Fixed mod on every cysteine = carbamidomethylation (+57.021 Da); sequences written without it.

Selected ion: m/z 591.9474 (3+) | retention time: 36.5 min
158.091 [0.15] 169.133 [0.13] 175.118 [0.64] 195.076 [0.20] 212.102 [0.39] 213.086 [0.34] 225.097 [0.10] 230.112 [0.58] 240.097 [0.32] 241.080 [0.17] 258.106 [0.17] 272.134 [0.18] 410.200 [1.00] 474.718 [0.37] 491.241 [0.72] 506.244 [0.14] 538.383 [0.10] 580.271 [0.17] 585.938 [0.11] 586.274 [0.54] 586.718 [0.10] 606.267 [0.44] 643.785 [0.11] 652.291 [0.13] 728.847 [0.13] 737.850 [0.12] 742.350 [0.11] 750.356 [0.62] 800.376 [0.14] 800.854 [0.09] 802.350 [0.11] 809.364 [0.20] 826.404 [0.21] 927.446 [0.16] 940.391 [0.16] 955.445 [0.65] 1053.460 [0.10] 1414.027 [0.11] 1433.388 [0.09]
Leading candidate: QEPVRSEEGRDMANR [highly likely, 90%]
PTMs: none
Molecular formula: C69H116N26O27S
Monoisotopic mass: 1772.8224 Da
Bond coverage: 6 of 14
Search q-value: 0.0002
Organism: Homo sapiens
Neutral mass: 1772.820 Da
Fragment ions:
- 175.118: y1
- 491.241: y4
- 606.267: y5
- 410.200: y7(2+)
- 474.718: y8(2+)
- 506.244: y13(3+)
- 258.106: b2
- 826.404: b7
- 955.445: b8
- 800.376: b14(2+)
- 158.091: y1-17
- 272.134: y2-17
- 802.350: y7-17
- 652.291: y11-17(2+)
- 750.356: y13-17(2+)
- 240.097: b2-18
- 241.080: b2-17
- 809.364: b7-17
- 230.112: a2
- 927.446: a8
- 585.938: p-18(3+)
- 586.274: p-17(3+)

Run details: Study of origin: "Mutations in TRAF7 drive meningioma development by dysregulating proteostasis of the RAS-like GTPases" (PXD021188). The sample originates from Homo sapiens. Recorded for this sample: material: primary meningeal cells; extract: tryptic digest, total proteome. Digested with trypsin. Tandem mass spectra were obtained on Q Exactive HF.